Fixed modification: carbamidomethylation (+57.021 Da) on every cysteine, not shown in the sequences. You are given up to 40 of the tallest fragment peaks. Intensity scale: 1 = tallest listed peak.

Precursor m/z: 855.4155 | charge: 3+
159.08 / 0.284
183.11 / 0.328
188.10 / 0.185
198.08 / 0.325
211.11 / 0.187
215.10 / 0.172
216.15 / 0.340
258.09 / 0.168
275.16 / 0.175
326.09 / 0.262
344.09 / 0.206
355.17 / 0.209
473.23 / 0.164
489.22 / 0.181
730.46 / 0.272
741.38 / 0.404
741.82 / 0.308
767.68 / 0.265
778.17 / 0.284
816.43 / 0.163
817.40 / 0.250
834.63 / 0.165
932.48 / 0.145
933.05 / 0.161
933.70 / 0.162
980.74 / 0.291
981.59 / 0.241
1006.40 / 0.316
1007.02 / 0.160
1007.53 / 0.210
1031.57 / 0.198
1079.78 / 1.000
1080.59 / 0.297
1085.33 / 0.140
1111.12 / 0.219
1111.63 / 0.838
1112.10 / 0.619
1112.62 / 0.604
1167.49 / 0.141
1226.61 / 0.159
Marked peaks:
275.16 y2 +QK
489.22 y4 +N(deam)V
730.46 y6 +KL
817.40 y7 +S
980.74 y8 +Y
1079.78 y9 +V
1226.61 y10 +F
767.68 y13++ +GSY
932.48 y16++ +NTN(deam)
1006.40 y17++ +M(ox)
1111.12 y19++ +PI
741.38 y19+++
216.15 b2 +NT
344.09 b3 +Q
1031.57 b9
258.09 y2-NH3
198.08 b2-H2O
326.09 b3-H2O
188.10 a2 or y3++
1080.59 y9 M+1
Match: NTQPIM(ox)NTN(deam)GSYFVYSKLN(deam)VQK 65% / NTQPIM(ox)N(deam)TNGSYFVYSKLN(deam)VQK 15% / NTQPIM(ox)NTN(deam)GSYFVYSKLNVQ(deam)K 10%
Localization is not certain.

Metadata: Sample from Arabidopsis thaliana. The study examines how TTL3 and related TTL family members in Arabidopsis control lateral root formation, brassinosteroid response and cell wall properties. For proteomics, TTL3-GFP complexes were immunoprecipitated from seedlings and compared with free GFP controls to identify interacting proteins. Conditions of this sample: material: seedlings (2-week-old); extract: anti-GFP immunoprecipitate. enzyme=trypsin. These spectra were measured on Orbitrap Fusion. Fragment tolerance: 0.5 m/z.